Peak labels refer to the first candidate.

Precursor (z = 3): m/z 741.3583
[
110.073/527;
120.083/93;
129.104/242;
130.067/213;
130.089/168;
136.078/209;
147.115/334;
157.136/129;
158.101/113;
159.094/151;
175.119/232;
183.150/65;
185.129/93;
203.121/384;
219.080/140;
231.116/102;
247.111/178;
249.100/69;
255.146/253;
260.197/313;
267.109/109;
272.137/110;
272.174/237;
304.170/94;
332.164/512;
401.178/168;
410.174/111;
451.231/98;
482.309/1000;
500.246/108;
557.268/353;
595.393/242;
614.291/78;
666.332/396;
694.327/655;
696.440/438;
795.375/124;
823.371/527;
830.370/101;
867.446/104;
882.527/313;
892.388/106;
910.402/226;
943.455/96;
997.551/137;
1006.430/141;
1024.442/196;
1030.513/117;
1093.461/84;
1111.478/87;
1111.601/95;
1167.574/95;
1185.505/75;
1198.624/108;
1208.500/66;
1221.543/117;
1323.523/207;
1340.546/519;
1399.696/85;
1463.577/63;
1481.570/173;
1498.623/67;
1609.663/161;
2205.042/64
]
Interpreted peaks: 482.309 y(4)+, 694.327 b(6)+, 110.073 imm H, 823.371 b(7)+, 1340.546 b(12)+, 696.440 y(6)+, 666.332 a(6)+, 557.268 b(5)+, 882.527 y(7)+, 255.146 y(2)-NH3+, 595.393 y(5)+, 272.174 y(2)+, 175.119 y(1)+, 910.402 b(8)+, 1323.523 b(12)-NH3+, 1024.442 b(9)+, 401.178 b(3)+, 1609.663 b(14)-H2O+, 159.094 imm W, 1006.430 b(9)-H2O+, 997.551 y(8)+, 795.375 a(7)+, 272.137 b(2)+, 267.109 int. HE, 500.246 b(4)+, 1198.624 y(10)+, 892.388 b(8)-H2O+, 1111.601 y(9)+, 1111.478 b(10)+, 1399.696 y(12)+, 1093.461 b(10)-H2O+, 249.100 int. HE-H2O, 1208.500 b(11)-NH3+
Sequences that fit: {"RDEVGHESNSNDWTIPLPR": "very high"}
Modified residues: none | Precursor mass error: +0.8 ppm | Matched intensity: 63% | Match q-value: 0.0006 | Protein match: RNA helicase (LOC118262446, A0A9R0EEX5) | Location: 202-220 | Taxon: Spodoptera frugiperda | Precursor neutral mass: 2221.053 Da

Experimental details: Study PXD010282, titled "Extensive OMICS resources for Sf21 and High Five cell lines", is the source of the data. Organisms in this study: Spodoptera frugiperda and Trichoplusia ni. Recorded for this sample: strain: Sf21; material: cells; extract: tryptic peptides, high pH reversed-phase prefractionated; method: MaxQuant Andromeda peak list, HCD FTMS. Enzyme used for proteolysis: trypsin. Fragment peaks have been charge-reduced to 1+ wherever their charge could be determined.